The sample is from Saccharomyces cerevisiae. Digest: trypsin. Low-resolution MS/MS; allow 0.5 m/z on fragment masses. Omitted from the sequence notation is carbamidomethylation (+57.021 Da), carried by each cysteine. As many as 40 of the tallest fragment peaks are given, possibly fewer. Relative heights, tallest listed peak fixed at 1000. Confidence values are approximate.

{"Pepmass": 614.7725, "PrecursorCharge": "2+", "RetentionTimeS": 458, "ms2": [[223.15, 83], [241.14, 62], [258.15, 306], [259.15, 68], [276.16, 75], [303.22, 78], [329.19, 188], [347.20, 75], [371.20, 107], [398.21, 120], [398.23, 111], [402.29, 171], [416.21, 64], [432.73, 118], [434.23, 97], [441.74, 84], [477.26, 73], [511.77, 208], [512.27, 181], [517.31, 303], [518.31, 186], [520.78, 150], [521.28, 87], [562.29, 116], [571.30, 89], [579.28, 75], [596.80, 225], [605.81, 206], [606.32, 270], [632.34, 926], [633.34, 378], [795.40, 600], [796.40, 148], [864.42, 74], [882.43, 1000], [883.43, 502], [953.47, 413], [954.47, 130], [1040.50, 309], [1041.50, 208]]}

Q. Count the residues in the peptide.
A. It has 11 residues.

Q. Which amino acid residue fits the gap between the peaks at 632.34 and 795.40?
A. It works out to 163.06, which fits tyrosine (Y) (residue mass 163.06).

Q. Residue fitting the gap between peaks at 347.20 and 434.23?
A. Subtraction gives 87.03, which matches the residue mass of serine (S) (87.03).

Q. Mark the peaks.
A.
m/z 303.22: y2 +QR
m/z 402.29: y3 +V
m/z 517.31: y4 +D
m/z 632.34: y5 +D
m/z 795.40: y6 +Y
m/z 398.21: y6++
m/z 882.43: y7 +S
m/z 441.74: y7++
m/z 953.47: y8 +A
m/z 477.26: y8++
m/z 1040.50: y9 +S
m/z 520.78: y9++
m/z 571.30: y10++ +T
m/z 276.16: b3 +STS
m/z 347.20: b4 +A
m/z 434.23: b5 +S
m/z 864.42: y7-H2O
m/z 432.73: y7-H2O++
m/z 511.77: y9-H2O++
m/z 562.29: y10-H2O++
m/z 258.15: b3-H2O
m/z 329.19: b4-H2O
m/z 416.21: b5-H2O
m/z 579.28: b6-H2O
m/z 605.81: precursor-H2O++
m/z 633.34: y5 isotope
m/z 796.40: y6 isotope
m/z 883.43: y7 isotope
m/z 954.47: y8 isotope
m/z 1041.50: y9 isotope

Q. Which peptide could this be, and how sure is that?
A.
- STSASYDDVQR: firm, 99%

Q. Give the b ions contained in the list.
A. b3, b4 and b5.

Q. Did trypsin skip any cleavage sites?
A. No.

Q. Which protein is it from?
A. Vacuole transporter chaperone complex subunit 5 (VTC5, P38966), residues 736 to 746.